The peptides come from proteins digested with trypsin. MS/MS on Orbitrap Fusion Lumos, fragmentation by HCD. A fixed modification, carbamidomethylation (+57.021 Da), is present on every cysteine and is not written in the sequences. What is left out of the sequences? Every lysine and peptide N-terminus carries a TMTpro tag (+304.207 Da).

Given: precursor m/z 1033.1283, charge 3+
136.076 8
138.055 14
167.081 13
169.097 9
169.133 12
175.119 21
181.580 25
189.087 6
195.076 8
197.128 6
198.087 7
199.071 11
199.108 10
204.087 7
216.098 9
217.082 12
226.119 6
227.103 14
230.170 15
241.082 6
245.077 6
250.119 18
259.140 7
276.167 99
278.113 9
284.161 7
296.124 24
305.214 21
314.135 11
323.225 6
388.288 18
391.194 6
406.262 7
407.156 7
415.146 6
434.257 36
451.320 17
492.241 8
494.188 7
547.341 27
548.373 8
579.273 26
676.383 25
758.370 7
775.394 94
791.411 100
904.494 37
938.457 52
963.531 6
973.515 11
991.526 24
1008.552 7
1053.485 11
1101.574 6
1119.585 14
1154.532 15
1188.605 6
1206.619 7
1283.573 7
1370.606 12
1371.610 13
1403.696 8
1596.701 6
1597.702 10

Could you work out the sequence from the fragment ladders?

Precursor (3+) at m/z 1033.1283: neutral mass 3096.363 Da.

y ions, from the C-terminus, starting at water plus a proton (19.018):
y1 175.119: +156.101 = R
y2 276.167: +101.048 = T
y3 391.194: +115.027 = D
y4 492.241: +101.047 = T
y5 579.273: +87.032 = S
y7 775.394: +196.121 = perhaps P + V (order unknown)
y8 938.457: +163.063 = Y
y9 1053.485: +115.028 = D
y10 1154.532: +101.047 = T
y11 1283.573: +129.041 = E
y12 1370.606: +87.033 = S
y14 1596.701: +226.095 = perhaps E + P (order unknown)
Remaining mass between the last y ion and MH+: 1500.67 = a stretch that the mass alone does not identify

Reading from the N-terminal end, the b series starts at a proton (1.007):
b1 434.257: +433.250 = E with the terminal +304.21
b2 547.341: +113.084 = L/I
b3 676.383: +129.042 = E
b4 791.411: +115.028 = D
b5 904.494: +113.083 = L/I
b6 991.526: +87.032 = S
b7 1119.585: +128.059 = Q
b8 1206.619: +87.034 = S

Across the two ladders, b 1206.619 to the complement of y 1596.701: 295.06 = a stretch that the mass alone does not identify

Partial sequence: ELEDLSQS[295.06 Da][226.095 Da]SETDY[196.121 Da]STDTR. L stands for leucine or isoleucine, which have the same mass.

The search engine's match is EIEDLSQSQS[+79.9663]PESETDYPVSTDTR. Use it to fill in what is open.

295.06 Da is QS[+79.9663], whose residues add up to 295.057.
226.095 Da is PE, whose residues add up to 226.095.
196.121 Da is PV, whose residues add up to 196.121.
Peptide mass: 3096.362 Da (calculated).

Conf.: 98%
Explained peaks: immonium Y (136.076), int(PV-CO) (169.133), y1 (175.119), int(ST) (189.087), int(PV) (197.128), int(SQ-H2O) (198.087), int(ES-H2O) (199.071), int(PE-CO) (199.108), int(SQ) (216.098), int(ES) (217.082), int(PE) (227.103), int(ED) (245.077), y2-NH3 (259.140), y2 (276.167), int(PVS) (284.161), int(PES-H2O) (296.124), tag ion (305.214), int(PES) (314.135), y3 (391.194), a1 (406.262), b1 (434.257), y4 (492.241), b2 (547.341), y5 (579.273), b3 (676.383), y7-NH3 (758.370), y7 (775.394), b4 (791.411), b5 (904.494), y8 (938.457), a6 (963.531), b6-H2O (973.515), b6 (991.526), y9 (1053.485), b7-H2O (1101.574), b7 (1119.585), y10 (1154.532), b8-H2O (1188.605), b8 (1206.619), y11 (1283.573), y12 (1370.606), y12 M+1 (1371.610), b10-H3PO4 (1403.696), y14 (1596.701), y14 M+1 (1597.702)